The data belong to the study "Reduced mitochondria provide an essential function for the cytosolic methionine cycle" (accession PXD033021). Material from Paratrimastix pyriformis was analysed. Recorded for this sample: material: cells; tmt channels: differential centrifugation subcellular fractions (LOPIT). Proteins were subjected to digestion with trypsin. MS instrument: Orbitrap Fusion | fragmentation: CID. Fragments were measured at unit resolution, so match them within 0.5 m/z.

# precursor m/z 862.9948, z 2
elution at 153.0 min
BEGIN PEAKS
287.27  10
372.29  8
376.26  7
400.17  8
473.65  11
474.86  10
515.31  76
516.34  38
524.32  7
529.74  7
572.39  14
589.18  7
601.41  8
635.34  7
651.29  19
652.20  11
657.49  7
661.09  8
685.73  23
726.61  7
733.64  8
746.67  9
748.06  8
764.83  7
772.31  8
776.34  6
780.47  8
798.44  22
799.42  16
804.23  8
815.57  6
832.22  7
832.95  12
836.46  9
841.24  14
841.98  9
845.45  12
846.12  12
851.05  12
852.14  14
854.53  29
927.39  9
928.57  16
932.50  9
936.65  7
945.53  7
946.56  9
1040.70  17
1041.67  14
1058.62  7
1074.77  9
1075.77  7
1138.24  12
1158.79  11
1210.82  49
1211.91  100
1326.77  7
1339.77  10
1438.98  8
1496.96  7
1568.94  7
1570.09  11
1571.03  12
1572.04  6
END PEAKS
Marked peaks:
ion	m/z
y5	651.29
y6	780.47
y7	927.39
y8	1040.70
y10	1210.82
y12	1438.98
b1	287.27
b2	400.17
b3	515.31
b4	572.39
b6	798.44
b7	945.53
b8	1074.77
a2	372.29
a5	657.49
b8 M+1	1075.77
Putative peptide: [TMT6plex]-GLDGILFETYVLR
Estimated confidence: 0.99
Also possible: none found
Modified residues: a TMT 6/10/11-plex tag on the N-terminus | Molecular formula: C78[13C]4H130N17[15N]O22 | Calculated mass: 1723.9712 Da | Bonds covered: 8 of 12 | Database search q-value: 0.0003 | Species: Paratrimastix pyriformis | Measured neutral mass: 1723.975 Da | Order taken from the database: T9-R13